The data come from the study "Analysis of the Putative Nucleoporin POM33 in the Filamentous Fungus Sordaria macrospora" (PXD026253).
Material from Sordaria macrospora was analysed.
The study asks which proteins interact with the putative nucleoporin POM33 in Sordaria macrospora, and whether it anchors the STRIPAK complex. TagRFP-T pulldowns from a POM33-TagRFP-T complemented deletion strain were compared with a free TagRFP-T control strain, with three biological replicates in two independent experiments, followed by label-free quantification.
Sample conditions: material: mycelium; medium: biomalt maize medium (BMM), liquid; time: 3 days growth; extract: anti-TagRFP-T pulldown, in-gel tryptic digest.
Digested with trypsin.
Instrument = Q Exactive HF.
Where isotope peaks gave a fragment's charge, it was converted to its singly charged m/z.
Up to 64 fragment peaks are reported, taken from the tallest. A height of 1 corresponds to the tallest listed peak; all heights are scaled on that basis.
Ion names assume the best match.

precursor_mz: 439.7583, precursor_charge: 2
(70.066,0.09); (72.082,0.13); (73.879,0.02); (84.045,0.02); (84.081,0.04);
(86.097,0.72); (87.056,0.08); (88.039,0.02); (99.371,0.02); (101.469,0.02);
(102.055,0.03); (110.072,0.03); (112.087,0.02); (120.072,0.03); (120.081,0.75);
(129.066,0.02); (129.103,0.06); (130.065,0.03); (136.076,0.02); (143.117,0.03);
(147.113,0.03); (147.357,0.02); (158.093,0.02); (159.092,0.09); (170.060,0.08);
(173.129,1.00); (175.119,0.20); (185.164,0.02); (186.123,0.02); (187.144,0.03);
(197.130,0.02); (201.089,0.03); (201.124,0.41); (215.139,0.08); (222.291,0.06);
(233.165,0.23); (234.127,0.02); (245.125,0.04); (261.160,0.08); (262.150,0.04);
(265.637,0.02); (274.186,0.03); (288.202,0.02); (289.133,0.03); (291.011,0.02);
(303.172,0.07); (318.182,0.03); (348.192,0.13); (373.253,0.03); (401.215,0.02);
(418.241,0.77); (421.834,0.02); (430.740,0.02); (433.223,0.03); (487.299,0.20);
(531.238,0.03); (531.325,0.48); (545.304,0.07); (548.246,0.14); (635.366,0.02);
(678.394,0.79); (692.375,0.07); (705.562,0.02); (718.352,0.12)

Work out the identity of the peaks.
175.119 -> y(1) | 262.150 -> y(2) | 418.241 -> y(4) | 531.325 -> y(5) | 678.394 -> y(6) | 201.124 -> b(2) | 348.192 -> b(3) | 158.093 -> y(1)-17 | 245.125 -> y(2)-17 | 401.215 -> y(4)-17 | 173.129 -> a(2) | 233.165 -> LF-28 internal | 261.160 -> LF internal | 318.182 -> FLG internal | 72.082 -> V immonium | 86.097 -> L/I immonium | 112.087 -> R-17 immonium | 120.081 -> F immonium

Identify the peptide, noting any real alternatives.
SLFLGVSR (confident, 99%)

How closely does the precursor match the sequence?
Calculation gives m/z 439.7584, hence an error of -0.1 ppm.